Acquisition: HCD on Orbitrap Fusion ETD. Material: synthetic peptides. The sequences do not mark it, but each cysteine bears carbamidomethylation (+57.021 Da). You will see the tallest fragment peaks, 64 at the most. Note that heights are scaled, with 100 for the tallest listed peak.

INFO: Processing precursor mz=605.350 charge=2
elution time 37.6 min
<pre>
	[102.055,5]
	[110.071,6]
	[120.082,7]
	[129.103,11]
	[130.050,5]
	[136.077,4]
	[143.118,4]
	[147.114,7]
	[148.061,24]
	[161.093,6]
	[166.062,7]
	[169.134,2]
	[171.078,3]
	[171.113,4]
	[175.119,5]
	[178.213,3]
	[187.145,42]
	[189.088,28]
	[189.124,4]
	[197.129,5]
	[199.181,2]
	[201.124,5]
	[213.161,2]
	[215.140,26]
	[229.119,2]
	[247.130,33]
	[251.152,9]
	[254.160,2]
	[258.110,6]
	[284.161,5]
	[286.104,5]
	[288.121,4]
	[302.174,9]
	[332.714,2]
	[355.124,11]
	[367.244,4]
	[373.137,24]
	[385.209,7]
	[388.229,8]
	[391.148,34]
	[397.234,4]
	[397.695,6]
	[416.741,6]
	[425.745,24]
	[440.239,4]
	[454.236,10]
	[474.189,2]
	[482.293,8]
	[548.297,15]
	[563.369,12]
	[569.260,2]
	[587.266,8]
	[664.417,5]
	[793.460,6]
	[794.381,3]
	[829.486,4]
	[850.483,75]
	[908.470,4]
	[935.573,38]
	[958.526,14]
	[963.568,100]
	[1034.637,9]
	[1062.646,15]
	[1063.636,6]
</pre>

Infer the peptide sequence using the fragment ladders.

The neutral mass is 1208.685 Da for the 2+ precursor at m/z 605.350.

Starting from a proton (1.007), the b series reads from the N-terminus:
b2 254.160: +253.153 = a gap that may be P + R (this step gives no order)
b3 367.244: +113.084 = L/I
b5 563.369: +196.125 = a gap that may be P + V (this step gives no order)
b6 664.417: +101.048 = T
b7 793.460: +129.043 = E
b8 850.483: +57.023 = G
b9 963.568: +113.085 = L/I
b10 1062.646: +99.078 = V
Difference between MH+ less water and the last b ion: 129.04 = E

These steps get as far as {253.153}L{196.125}TEGLVE, leaving the gaps open. L stands for leucine or isoleucine, which have the same mass.

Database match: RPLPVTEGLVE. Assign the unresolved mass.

- RP: calculated 253.154, observed 253.153
- PV: calculated 196.121, observed 196.125
Peptide mass: 1208.676 Da (calculated).

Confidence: firm, 99%
Assigned peaks:
b9 963.568
b8 850.483
a9 935.573
y2 247.130
b8 2+ 425.745
y1 148.061
b10 1062.646
b5 563.369
a10 1034.637
b9 2+ 482.293
b7-H2O 2+ 388.229
b7 793.460
b10 isotope 1063.636
b8-H2O 2+ 416.741
imm E 102.055
int(VT) 201.124
int(PV) 197.129
b6 664.417
y1-H2O 130.050
b3 367.244
int(GL) 171.113
b7 2+ 397.234
int(TEG) 288.121
int(GL-CO) 143.118
int(LV) 213.161
b6 2+ 332.714
b2 254.160
y2-H2O 229.119
int(PV-CO) 169.134